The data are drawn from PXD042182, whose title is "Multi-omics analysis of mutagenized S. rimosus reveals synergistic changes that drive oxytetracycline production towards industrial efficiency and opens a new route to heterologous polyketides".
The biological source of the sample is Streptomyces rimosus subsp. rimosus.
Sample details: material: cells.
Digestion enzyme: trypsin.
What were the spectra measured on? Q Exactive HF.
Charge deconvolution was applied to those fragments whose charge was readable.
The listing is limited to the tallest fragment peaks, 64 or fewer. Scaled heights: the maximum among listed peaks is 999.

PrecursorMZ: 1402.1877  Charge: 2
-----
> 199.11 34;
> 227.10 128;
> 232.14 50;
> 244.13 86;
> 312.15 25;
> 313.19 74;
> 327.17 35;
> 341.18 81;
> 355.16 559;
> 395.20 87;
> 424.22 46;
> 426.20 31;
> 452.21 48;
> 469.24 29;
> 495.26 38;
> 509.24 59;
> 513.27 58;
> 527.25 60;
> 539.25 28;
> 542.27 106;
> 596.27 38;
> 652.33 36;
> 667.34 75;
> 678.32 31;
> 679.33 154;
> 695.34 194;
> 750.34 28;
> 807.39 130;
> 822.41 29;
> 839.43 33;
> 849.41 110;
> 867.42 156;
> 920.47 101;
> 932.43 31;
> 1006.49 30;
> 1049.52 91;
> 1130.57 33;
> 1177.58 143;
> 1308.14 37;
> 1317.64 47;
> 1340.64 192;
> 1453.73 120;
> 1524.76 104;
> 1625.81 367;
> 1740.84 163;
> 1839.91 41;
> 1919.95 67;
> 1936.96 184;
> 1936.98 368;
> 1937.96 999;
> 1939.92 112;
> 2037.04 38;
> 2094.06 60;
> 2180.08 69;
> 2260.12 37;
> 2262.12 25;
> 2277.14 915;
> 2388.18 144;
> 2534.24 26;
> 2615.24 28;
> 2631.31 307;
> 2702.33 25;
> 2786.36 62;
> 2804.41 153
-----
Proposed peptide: TAPEQPSGVPVDTALYQEIQHFYGR (99%)
Mods: none | Molecular formula: C126H187N33O40 | Calculated mass: 2802.3613 Da | Mass error: -0.2 ppm | Bonds covered: 20 of 24 | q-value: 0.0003 | Protein match: SnoaL-like domain-containing protein (SRIMR7_02430, A0ABY3YUI3) | Position in protein: 2-26 | Taxon: Streptomyces rimosus | Precursor neutral mass: 2802.361 Da
Labelled peaks: {"int PE-CO": 199.11, "int PE": 227.10, "y(2)+": 232.14, "int SGV": 244.13, "int PVD": 312.15, "int PSGV": 341.18, "int PEQ": 355.16, "y(3)+": 395.20, "int APEQ": 426.20, "int PEQP": 452.21, "b(5)-H2O+": 509.24, "b(5)+": 527.25, "int PEQPS": 539.25, "y(4)+": 542.27, "int PEQPSG": 596.27, "y(5)+": 679.33, "b(8)-H2O+": 750.34, "y(6)+": 807.39, "a(9)+": 839.43, "b(9)-H2O+": 849.41, "b(9)+": 867.42, "y(7)+": 920.47, "y(8)+": 1049.52, "y(9)+": 1177.58, "y(10)+": 1340.64, "y(11)+": 1453.73, "y(12)+": 1524.76, "y(13)+": 1625.81, "y(14)+": 1740.84, "y(15)+": 1839.91, "y(16)-NH3+": 1919.95, "y(16)+": 1936.96, "y(19)+": 2180.08, "y(20)-NH3+": 2260.12, "b(21)+": 2262.12, "y(20)+": 2277.14, "y(21)-NH3+": 2388.18, "y(22)+": 2534.24, "y(23)+": 2631.31, "y(24)+": 2702.33}